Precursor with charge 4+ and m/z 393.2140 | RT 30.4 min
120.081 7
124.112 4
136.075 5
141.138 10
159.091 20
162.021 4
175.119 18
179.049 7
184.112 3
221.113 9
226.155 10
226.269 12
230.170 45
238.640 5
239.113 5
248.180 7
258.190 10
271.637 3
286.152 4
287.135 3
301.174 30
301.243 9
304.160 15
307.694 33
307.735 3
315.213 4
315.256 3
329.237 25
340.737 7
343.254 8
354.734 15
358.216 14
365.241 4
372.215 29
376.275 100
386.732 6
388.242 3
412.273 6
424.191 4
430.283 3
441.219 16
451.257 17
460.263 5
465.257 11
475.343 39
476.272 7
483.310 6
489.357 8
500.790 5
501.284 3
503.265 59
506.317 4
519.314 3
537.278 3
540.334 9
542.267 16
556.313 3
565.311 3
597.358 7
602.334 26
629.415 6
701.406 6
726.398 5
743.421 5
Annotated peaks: 175.119 = y_1, 304.160 = y_2, 441.219 = y_3, 221.113 = y_3^2, 542.267 = y_4, 271.637 = y_4^2, 307.694 = b_3^2, 743.421 = b_4, 372.215 = b_4^2, 465.257 = b_5^2, 565.311 = b_7^2, 286.152 = y_2-18, 287.135 = y_2-17, 424.191 = y_3-17, 597.358 = b_3-17, 726.398 = b_4-17, 159.091 = imm W, 230.170 = intact tag
First choice: [TMT6plex]-RLDEWVTHER 99%
Precursor mass error: +0.4 ppm | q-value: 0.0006 | Organism: Homo sapiens

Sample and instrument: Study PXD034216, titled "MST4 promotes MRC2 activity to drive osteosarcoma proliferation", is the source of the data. Taxon: Homo sapiens. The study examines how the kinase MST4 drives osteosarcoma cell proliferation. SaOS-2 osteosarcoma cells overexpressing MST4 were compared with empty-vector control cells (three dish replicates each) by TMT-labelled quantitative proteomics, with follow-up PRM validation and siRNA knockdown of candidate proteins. Recorded for this sample: strain: SaOS-2; material: osteosarcoma cells; tmt mix: MST4 overexpression and empty vector control, three replicates each. Digestion enzyme: trypsin. Tandem mass spectra were obtained on Orbitrap Fusion by means of HCD fragmentation.